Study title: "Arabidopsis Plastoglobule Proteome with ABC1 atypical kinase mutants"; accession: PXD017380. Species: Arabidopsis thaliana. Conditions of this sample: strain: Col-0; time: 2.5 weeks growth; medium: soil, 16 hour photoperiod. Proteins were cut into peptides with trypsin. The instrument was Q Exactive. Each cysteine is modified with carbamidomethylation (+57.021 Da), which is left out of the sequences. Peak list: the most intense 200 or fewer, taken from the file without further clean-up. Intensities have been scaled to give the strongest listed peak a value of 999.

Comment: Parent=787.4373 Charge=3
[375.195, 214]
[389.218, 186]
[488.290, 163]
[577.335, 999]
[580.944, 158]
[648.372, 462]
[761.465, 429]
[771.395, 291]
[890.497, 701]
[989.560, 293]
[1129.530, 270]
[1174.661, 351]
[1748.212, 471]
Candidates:
1. VAGFIAETIQGVGGAVELAPGYLK (0.90)
Modified residues: none | Monoisotopic mass: 2359.2787 Da | Error: +4.8 ppm | Intensity explained: 78% | Cleavages seen: 7 of 23 | Order taken from the database: V1-I5, A6-V12, G13-A15, P20-K24
Annotation:
577.335 → y5
648.372 → y6
761.465 → y7
890.497 → y8
989.560 → y9
1174.661 → y12
488.290 → b5
771.395 → b8-H2O
389.218 → int AGFI